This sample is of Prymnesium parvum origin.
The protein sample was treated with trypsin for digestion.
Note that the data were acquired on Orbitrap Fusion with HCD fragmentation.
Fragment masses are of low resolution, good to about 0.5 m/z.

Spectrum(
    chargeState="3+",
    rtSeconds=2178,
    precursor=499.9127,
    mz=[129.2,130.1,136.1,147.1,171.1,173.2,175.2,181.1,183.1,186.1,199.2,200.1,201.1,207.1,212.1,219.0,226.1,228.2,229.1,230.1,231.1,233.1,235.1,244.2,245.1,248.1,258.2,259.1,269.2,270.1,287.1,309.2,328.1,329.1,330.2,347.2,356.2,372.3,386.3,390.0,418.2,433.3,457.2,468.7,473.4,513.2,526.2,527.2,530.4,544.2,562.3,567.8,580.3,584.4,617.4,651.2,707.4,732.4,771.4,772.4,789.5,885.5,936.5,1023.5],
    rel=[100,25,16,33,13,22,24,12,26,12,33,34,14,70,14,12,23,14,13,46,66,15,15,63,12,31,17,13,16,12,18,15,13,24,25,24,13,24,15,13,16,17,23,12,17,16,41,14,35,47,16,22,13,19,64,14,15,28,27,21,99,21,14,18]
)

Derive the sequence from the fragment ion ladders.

A neutral mass of 1496.716 Da follows from the precursor at m/z 499.9127 with charge 3+.

From a start of water plus a proton (19.018), the y ions read from the C-terminal end:
y1 147.1: +128.1 = K/Q
y2 244.2: +97.1 = P
y3 372.3: +128.1 = K/Q
y4 473.4: +101.1 = T
y5 530.4: +57.0 = G
y6 617.4: +87.0 = S
y7 732.4: +115.0 = D
y8 789.5: +57.1 = G
y9 936.5: +147.0 = F
y10 1023.5: +87.0 = S
Gap between the last y ion and the whole peptide (MH+): 474.2 = a gap, left open

b ladder, starting at 1.007 for a proton, read from the N-terminus:
b ion 347.2: +346.2 = perhaps C(+57.02) + W (order unknown)
b ion 562.3: +215.1 = perhaps K/Q + S, or N + T (order unknown)

From b 347.2, y 1023.5 and the neutral mass: 128.0 = K/Q

So far the sequence reads [346.2 Da](K/Q)SFGDSGT(K/Q)P(K/Q), with masses in place of the unread parts.

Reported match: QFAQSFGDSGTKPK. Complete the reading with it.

The gap of 346.2 is QFA, calculated 346.164.
Its calculated mass is 1496.726 Da, and the precursor gives 1496.716.

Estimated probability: 99%
Labelled peaks: 129.2 is y1-H2O | 147.1 is y1 | 244.2 is y2 | 248.1 is a2 | 258.2 is b2-H2O | 309.2 is y6++ | 347.2 is b3 | 372.3 is y3 | 457.2 is b4-H2O or y13+++ | 468.7 is y9++ | 473.4 is y4 | 513.2 is b10++ | 530.4 is y5 | 544.2 is b5-H2O | 562.3 is b5 | 617.4 is y6 | 732.4 is y7 | 789.5 is y8 | 936.5 is y9 | 1023.5 is y10